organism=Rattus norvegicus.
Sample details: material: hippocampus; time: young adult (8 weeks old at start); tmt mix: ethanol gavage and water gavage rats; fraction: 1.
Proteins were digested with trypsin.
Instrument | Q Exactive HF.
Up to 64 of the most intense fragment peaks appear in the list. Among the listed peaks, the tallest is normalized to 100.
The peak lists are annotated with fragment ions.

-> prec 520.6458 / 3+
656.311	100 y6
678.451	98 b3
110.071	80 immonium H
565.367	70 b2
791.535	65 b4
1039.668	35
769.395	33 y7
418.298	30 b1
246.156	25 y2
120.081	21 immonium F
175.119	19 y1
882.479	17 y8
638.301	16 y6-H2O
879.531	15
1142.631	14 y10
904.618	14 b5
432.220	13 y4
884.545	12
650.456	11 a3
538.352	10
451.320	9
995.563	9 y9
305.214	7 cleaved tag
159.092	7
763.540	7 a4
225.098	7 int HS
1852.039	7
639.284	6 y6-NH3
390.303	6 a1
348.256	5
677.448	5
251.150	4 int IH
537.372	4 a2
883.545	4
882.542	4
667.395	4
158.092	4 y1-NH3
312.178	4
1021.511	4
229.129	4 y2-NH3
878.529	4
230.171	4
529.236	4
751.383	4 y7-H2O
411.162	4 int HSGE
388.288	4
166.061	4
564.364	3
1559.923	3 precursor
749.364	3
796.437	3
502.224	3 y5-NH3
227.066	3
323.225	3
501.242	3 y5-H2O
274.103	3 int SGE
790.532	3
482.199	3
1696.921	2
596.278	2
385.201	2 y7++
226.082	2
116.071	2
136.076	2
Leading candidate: [TMTpro]-LFLLIHSGEAR - 99%
Formula: C66[13C]7H119N17[15N]2O18 | Calculated monoisotopic mass: 1558.9156 Da | Error: -0.0 ppm | Share of listed intensity explained: 80% | Backbone bonds with an ion: 8 of 10 | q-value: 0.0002 | Protein: Contactin associated protein family member 4 (Cntnap4, A0ABK0L7V6) | Location: 277-287 | Species: Rattus norvegicus | Observed mass: 1558.916 Da